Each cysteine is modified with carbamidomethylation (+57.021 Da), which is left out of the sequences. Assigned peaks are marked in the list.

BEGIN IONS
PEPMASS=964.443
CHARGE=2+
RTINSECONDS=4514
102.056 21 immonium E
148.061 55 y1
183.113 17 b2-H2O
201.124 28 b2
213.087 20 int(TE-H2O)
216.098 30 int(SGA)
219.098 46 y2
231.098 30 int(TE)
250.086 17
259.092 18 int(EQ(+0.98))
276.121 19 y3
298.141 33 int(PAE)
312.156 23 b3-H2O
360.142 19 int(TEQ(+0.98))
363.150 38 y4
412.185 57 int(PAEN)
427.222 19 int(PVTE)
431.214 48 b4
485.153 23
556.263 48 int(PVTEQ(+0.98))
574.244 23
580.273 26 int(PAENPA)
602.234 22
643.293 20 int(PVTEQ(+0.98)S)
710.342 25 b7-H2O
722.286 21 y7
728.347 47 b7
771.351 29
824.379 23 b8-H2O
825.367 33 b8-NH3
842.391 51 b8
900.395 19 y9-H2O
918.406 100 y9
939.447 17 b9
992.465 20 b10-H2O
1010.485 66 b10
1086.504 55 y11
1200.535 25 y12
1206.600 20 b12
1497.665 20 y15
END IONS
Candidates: {"VTETPAENPAPVTEQ(+0.98)SGAE": "95%"}
Modifications: deamidation on Q15; Formula: C80H126N20O35; Calculated monoisotopic mass: 1926.8694 Da; Matched intensity: 91%; Bonds covered: 11 of 18; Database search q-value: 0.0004

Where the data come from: Sample details: organism: Gallus gallus; fraction: high-pH fraction 7. Protease used: trypsin. Mass spectrometer Q Exactive, fragmentation HCD.